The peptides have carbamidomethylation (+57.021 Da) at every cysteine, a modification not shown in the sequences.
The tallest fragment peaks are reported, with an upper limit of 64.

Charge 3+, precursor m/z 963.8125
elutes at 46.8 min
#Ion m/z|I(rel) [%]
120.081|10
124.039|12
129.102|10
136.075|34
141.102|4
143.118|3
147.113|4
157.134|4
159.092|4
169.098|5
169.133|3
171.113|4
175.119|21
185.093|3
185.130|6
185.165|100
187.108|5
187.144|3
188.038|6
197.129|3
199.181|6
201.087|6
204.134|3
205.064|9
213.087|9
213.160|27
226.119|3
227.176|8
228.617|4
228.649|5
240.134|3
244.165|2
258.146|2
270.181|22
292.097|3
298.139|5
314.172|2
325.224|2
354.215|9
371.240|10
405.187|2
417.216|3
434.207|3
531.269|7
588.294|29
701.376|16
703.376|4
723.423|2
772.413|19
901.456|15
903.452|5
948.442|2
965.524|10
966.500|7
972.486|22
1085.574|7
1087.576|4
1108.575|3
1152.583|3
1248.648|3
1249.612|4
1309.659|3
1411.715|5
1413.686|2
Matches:
* VIGM[+15.9949]SGLLDGSRFEYYLAEAIGCPVR (0.99)
Modifications: oxidation on M4
Chemical formula: C128H201N33O39S2
Precursor mass error: -1.5 ppm
Share of listed intensity explained: 74%
Bond coverage: 14 of 25
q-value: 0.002
Measured neutral mass: 2888.416 Da
Stretches of unproven order: V1-I2, S5-E14, P24-V25
What each peak is:
imm(F)	120.081
imm(Y)	136.075
int(IG-CO)	143.118
int(LA-CO)	157.134
int(PV-CO)	169.133
int(IG)	171.113
y1	175.119
int(LA)	185.130
a2	185.165
int(PV)	197.129
int(LL-CO)	199.181
int(AE)	201.087
int(GM[+15.9949])	205.064
b2	213.160
int(LL)	227.176
int(SGL-H2O)	240.134
int(SGL)	258.146
b3	270.181
int(GM[+15.9949]S)	292.097
int(LAE)	314.172
y3-NH3	354.215
y3	371.240
b4	417.216
y4	531.269
y5	588.294
y6	701.376
y7	772.413
y8	901.456
y9	972.486
y10	1085.574
y11	1248.648
y12	1411.715

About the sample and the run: Cleavage enzyme: trypsin. Mass spectrometer Q Exactive HF, fragmentation HCD.